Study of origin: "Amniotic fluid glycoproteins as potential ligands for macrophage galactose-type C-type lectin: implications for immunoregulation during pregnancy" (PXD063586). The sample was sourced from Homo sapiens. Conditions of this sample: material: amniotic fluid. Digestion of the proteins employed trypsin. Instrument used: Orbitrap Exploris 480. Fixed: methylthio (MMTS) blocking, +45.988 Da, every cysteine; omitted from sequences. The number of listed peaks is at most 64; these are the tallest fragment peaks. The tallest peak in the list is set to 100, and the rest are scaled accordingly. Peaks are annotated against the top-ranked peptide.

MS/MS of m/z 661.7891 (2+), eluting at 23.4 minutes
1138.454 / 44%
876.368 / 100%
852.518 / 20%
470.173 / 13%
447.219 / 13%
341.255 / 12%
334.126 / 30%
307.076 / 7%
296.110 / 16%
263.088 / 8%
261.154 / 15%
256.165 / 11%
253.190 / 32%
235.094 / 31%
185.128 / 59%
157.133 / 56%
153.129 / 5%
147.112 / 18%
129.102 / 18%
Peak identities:
y1+: 147.112
y2+: 261.154
y4+: 447.219
y10+: 1138.454
b2+: 185.128
b3+: 334.126
b8+: 876.368
y1-H2O+: 129.102
a2+: 157.133
int LC-CO: 235.094
int LC: 263.088
Rank 1: ALCIGDEQGENK (probable)
Modified residues: only the fixed ones
Elemental formula: C52H87N15O21S2
Calculated mass: 1321.5642 Da
Share of listed intensity explained: 77%
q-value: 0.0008
Neutral mass: 1321.564 Da
Cleavage: one end was not made by the enzyme
Stretches of unproven order: A1-L2, I4-Q8, G9-E10